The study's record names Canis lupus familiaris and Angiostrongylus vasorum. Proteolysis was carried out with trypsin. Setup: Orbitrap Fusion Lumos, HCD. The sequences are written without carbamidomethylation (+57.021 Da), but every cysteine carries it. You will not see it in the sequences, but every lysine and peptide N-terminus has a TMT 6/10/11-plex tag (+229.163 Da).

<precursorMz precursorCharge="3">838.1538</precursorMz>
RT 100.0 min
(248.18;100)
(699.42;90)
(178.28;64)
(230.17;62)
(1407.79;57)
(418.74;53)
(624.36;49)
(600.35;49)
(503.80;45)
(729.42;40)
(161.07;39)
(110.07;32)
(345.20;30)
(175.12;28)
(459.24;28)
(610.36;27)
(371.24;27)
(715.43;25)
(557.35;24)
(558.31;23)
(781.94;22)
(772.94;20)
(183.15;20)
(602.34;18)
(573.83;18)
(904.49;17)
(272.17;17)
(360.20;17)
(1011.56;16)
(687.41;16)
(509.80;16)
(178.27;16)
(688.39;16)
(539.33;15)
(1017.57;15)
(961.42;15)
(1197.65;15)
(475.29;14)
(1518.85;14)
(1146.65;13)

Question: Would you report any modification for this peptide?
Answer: Negative.

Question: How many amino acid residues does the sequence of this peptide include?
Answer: It contains 22 residues.

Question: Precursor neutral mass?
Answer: Computed: 2511.440 Da. Method: (m/z − 1.00728) × 3.

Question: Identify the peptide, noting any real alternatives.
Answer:
* SPSVVHLGVPLSVGVQLQDVPR (99%)

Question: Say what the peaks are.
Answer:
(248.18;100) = unassigned
(699.42;90) = b5
(178.28;64) = unassigned
(230.17;62) = whole tag
(1407.79;57) = y13
(418.74;53) = b6²⁺
(624.36;49) = unassigned
(600.35;49) = b4
(503.80;45) = b8²⁺
(729.42;40) = unassigned
(161.07;39) = unassigned
(110.07;32) = H immonium
(345.20;30) = unassigned
(175.12;28) = y1
(459.24;28) = unassigned
(610.36;27) = unassigned
(371.24;27) = y3
(715.43;25) = unassigned
(557.35;24) = unassigned
(558.31;23) = unassigned
(781.94;22) = unassigned
(772.94;20) = unassigned
(183.15;20) = unassigned
(602.34;18) = unassigned
(573.83;18) = unassigned
(904.49;17) = unassigned
(272.17;17) = y2
(360.20;17) = unassigned
(1011.56;16) = y9
(687.41;16) = unassigned
(509.80;16) = unassigned
(178.27;16) = unassigned
(688.39;16) = unassigned
(539.33;15) = unassigned
(1017.57;15) = unassigned
(961.42;15) = unassigned
(1197.65;15) = y11
(475.29;14) = b7²⁺
(1518.85;14) = unassigned
(1146.65;13) = unassigned